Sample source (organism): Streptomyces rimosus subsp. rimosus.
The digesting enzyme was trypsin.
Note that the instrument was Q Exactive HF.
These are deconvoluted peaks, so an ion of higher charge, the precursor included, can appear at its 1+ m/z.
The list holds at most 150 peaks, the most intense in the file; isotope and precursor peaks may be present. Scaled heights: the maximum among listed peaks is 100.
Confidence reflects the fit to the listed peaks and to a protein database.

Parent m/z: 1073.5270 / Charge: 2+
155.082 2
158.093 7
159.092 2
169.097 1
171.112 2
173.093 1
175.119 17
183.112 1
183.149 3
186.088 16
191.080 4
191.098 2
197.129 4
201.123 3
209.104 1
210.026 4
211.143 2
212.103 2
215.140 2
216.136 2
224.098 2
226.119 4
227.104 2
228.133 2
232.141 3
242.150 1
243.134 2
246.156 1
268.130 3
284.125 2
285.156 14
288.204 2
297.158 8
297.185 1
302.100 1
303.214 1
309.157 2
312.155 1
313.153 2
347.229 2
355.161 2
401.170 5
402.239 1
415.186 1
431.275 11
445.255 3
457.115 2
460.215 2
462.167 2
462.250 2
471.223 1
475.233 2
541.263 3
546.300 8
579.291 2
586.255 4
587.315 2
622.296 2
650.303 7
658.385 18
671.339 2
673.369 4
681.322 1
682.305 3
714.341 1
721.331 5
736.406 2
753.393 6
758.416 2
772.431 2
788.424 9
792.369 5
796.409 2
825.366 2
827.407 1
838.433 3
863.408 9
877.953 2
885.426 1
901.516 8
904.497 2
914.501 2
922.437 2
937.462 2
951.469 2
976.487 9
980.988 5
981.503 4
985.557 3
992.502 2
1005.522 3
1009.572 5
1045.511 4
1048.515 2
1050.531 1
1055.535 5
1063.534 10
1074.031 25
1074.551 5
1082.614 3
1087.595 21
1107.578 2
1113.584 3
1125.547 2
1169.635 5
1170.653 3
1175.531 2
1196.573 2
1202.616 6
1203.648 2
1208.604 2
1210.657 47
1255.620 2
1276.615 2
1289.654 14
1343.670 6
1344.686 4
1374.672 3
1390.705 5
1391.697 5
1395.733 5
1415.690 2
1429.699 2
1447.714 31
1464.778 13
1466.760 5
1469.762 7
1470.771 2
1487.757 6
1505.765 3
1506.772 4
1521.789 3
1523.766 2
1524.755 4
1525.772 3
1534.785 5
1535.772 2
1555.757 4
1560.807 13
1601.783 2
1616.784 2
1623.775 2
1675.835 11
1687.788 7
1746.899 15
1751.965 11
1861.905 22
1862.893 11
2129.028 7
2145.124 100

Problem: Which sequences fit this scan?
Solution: NAVGEDLGTSDWLEIDQKR
Estimated confidence: very strong, 99%
Not ruled out: -

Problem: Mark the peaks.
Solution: a2 at 158.093; immonium W at 159.092; y1 at 175.119; b2 at 186.088; int. AVG at 228.133; b3-NH3 at 268.130; b3 at 285.156; int. GED at 302.100; y2 at 303.214; int. VGED at 401.170; int. GEDL at 415.186; y3 at 431.275; b5 at 471.223; y4 at 546.300; b6 at 586.255; b7-H2O at 681.322; b7-NH3 at 682.305; y6 at 788.424; y14 2+ at 838.433; y7 at 901.516; y16-H2O 2+ at 922.437; y17 2+ at 980.988; y8 at 1087.595; y9 at 1202.616; y10 at 1289.654; y11 at 1390.705; y12-H2O at 1429.699; y12 at 1447.714; y13 at 1560.807; y14 at 1675.835; y16 at 1861.905; y16 iso1 at 1862.893

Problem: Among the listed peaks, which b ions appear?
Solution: b2, b3, b5 and b6.

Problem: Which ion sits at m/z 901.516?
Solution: m/z 901.516: y7, the last 7 residues (LEIDQKR), charge 1+.

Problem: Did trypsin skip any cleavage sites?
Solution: missed=1; after K18.

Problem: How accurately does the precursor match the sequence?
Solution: The mass error is +2.6 ppm, as the calculated m/z is 1073.5242.